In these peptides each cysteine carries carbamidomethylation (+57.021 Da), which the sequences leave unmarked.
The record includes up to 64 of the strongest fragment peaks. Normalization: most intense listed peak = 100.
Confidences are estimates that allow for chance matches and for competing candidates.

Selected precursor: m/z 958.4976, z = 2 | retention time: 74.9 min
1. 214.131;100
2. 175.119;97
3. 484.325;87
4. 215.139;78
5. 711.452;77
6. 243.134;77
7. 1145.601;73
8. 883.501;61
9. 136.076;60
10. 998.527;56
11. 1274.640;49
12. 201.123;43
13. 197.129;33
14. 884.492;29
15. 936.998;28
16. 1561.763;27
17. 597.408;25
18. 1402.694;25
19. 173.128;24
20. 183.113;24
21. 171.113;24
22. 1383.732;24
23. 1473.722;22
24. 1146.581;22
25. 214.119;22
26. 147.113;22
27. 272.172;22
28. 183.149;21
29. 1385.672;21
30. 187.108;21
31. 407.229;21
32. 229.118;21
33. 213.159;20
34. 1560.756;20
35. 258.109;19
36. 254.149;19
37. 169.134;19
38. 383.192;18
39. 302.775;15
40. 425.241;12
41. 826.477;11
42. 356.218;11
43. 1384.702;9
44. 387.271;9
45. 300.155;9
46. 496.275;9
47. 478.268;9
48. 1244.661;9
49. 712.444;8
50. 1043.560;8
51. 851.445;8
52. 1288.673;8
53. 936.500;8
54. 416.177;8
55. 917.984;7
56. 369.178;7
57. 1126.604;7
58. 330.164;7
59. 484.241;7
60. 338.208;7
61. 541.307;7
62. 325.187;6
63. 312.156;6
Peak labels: 175.119 (y1) | 484.325 (y4) | 215.139 (a2) | 711.452 (y6) | 243.134 (b2) | 1145.601 (y10) | 883.501 (y8) | 998.527 (y9) | 1274.640 (y11) | 201.123 (internal-LS) | 1561.763 (y14 iso1) | 597.408 (y5) | 1402.694 (y12) | 173.128 (internal-LS-CO) | 183.113 (internal-LS-H2O) | 1473.722 (y13) | 1385.672 (y12-NH3) | 213.159 (internal-IV) | 1560.756 (y14) | 258.109 (internal-QE) | 425.241 (b4-H2O) | 826.477 (y7) | 356.218 (b3) | 387.271 (y3) | 496.275 (b5-H2O) | 416.177 (internal-SAQE) | 338.208 (b3-H2O) | 325.187 (internal-NLP)
Call: EILSAQEFDGDNLPIVR
Chance of being right: 99%
PTMs: none
Formula: C84H134N22O29
Calculated mass: 1914.9687 Da
Bonds covered: 14 of 16
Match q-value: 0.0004
Order not shown by the fragments: E1-I2, I15-V16

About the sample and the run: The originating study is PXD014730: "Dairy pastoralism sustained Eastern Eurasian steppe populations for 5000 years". Conditions of this sample: organism: Homo sapiens (ancient); material: dental calculus; extract: demineralized, SP3 protein extraction. Peptides were produced with trypsin as the protease. Mass spectrometer: Q Exactive.